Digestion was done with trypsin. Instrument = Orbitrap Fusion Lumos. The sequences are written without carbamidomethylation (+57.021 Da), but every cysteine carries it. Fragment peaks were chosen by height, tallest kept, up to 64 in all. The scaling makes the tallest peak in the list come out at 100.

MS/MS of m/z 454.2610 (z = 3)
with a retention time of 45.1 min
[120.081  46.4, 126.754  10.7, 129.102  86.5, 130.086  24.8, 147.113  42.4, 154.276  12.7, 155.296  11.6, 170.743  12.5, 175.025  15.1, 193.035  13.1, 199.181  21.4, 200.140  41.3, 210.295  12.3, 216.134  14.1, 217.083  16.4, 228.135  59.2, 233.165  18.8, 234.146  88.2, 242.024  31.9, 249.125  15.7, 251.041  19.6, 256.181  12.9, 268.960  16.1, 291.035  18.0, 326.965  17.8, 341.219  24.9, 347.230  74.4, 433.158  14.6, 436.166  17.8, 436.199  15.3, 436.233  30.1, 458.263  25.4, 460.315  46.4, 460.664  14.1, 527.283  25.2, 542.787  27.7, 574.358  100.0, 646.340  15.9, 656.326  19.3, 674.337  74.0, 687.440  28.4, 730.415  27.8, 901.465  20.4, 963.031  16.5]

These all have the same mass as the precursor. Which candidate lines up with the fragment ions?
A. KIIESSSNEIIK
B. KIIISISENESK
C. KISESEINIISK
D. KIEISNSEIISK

C, KISESEINIISK.

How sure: 99%
Fragment ions: y5 574.36, y2 234.15, y1-H2O 129.10, y3 347.23, b6 674.34, internal-IN 228.14, y4 460.32, y1 147.11, internal-IN-CO 200.14, y6 687.44, b4 458.26, b5-H2O 527.28, internal-INI 341.22, y1-NH3 130.09, b8 901.47, b6-H2O 656.33, internal-SE 217.08, a6 646.34, internal-SESE 433.16, y2-H2O 216.13